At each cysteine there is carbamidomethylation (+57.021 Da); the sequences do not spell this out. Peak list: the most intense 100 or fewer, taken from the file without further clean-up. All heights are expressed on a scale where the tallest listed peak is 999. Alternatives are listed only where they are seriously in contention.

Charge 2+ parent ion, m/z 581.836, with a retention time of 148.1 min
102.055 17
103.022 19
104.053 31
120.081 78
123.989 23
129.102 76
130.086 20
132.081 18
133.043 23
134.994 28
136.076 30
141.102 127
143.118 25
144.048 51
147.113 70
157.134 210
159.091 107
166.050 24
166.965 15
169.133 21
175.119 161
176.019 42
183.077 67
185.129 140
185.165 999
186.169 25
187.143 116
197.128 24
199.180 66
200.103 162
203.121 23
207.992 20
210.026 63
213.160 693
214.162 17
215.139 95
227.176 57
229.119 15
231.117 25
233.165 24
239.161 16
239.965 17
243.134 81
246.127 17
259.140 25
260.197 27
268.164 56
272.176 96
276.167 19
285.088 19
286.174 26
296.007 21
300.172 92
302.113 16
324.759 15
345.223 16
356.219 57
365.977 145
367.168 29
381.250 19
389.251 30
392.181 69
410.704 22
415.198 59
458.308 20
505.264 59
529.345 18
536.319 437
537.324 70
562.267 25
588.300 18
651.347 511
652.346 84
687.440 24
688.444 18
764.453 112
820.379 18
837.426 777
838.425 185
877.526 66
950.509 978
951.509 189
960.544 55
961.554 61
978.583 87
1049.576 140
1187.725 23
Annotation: 120.081 (imm F), 159.091 (imm W), 175.119 (y1+), 185.165 (a2+), 186.169 (a2+ 13C), 187.143 (LT-CO internal), 197.128 (LT-H2O internal), 213.160 (b2+), 214.162 (b2+ 13C), 215.139 (LT internal), 259.140 (y2-NH3+), 272.176 (IW-CO internal), 276.167 (y2+), 300.172 (IW internal), 302.113 (WD internal), 389.251 (y3+), 410.704 (y6-NH3++), 415.198 (IWD internal), 536.319 (y4+), 537.324 (y4+ 13C), 562.267 (IWDF internal), 651.347 (y5+), 652.346 (y5+ 13C), 837.426 (y6+), 838.425 (y6+ 13C), 950.509 (y7+), 951.509 (y7+ 13C), 1049.576 (y8+)
Rank 1: IVIWDFLTR (prob. 99%)
PTMs: none
Chemical formula: C57H87N13O13
Calculated mass: 1161.6546 Da
From protein: Retinoblastoma-binding protein 5 (RBBP5, Q15291)
Position in protein: 48-56
Species: Homo sapiens
Precursor neutral mass: 1161.657 Da

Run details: The sample analysed here came from Homo sapiens. Experimental condition: strain: U2OS; material: cells. Proteolysis was carried out with trypsin. The instrument used was Q Exactive.